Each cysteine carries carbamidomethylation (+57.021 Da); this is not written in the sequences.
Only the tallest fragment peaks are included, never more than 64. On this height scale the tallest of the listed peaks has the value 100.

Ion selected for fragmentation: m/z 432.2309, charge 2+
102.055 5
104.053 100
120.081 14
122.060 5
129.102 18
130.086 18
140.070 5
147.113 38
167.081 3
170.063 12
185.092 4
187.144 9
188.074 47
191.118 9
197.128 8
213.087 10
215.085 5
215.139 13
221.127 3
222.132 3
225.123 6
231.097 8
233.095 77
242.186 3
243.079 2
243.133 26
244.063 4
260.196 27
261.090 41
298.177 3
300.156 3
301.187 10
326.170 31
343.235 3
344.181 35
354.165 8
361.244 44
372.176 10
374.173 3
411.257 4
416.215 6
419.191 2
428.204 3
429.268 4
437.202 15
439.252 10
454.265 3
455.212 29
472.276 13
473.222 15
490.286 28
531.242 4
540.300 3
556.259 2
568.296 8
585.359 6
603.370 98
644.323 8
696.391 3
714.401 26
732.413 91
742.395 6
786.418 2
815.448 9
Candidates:
  MELETIK (confident, 99%)
Formula: C37H66N8O13S
Theoretical neutral mass: 862.4470 Da
Matched intensity: 77%
Bonds covered: 6 of 6
Precursor neutral mass: 862.447 Da
Order not shown by the fragments: none
Ion assignments:
m/z 104.053: imm M
m/z 603.370: y5
m/z 732.413: y6
m/z 233.095: a2
m/z 361.244: y3
m/z 261.090: b2
m/z 147.113: y1
m/z 344.181: int LET
m/z 326.170: int LET-H2O
m/z 490.286: y4
m/z 260.196: y2
m/z 243.133: int EL
m/z 714.401: y6-H2O
m/z 129.102: y1-H2O
m/z 130.086: y1-NH3
m/z 473.222: int ELET
m/z 215.139: int TI
m/z 472.276: y4-H2O
m/z 213.087: int ET-H2O
m/z 372.176: int ELE
m/z 187.144: int TI-CO
m/z 354.165: int ELE-H2O
m/z 231.097: int ET
m/z 197.128: int TI-H2O
m/z 585.359: y5-H2O
m/z 225.123: int EL-H2O
m/z 102.055: imm E
m/z 374.173: b3
m/z 242.186: y2-H2O
m/z 343.235: y3-H2O
m/z 243.079: b2-H2O

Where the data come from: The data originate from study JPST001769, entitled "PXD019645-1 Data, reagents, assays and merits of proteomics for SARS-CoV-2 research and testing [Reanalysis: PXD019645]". The peptides come from proteins digested with trypsin. Measurements were performed with Orbitrap Fusion Lumos as the instrument.